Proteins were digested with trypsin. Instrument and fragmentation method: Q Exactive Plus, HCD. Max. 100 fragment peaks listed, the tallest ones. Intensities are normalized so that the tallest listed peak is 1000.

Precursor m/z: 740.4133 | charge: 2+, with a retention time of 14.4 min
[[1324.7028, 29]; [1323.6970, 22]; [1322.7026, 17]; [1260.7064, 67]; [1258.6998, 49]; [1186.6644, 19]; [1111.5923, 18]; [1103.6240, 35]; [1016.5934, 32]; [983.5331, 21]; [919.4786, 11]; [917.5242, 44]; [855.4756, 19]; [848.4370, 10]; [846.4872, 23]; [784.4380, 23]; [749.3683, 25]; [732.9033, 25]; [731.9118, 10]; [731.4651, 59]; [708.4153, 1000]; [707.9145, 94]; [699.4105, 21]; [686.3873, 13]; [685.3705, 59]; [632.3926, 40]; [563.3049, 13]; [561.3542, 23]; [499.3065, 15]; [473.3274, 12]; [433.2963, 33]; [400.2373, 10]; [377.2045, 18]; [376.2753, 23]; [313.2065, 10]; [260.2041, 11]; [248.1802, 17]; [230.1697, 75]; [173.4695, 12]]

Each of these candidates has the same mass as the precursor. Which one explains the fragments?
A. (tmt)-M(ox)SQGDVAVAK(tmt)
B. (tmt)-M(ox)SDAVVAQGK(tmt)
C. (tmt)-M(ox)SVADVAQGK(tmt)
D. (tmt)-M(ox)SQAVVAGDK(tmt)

Answer: C
The b and y ions that match come to 4 for A, 11 for B, 14 for C and 4 for D.

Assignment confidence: confident, 99%
Fragment ions: {"y1": 376.28, "y2": 433.30, "y3": 561.35, "y4": 632.39, "y5": 731.47, "y6": 846.49, "y7": 917.52, "y8": 1016.59, "y9": 1103.62, "b1": 377.20, "b3": 563.30, "b5": 749.37, "b6": 848.44, "b7": 919.48, "b2-64": 400.24, "b3-64": 499.31, "b5-64": 685.37, "b6-64": 784.44, "b7-64": 855.48, "b8-64": 983.53, "precursor-64(2+)": 708.42, "cleaved tag": 230.17}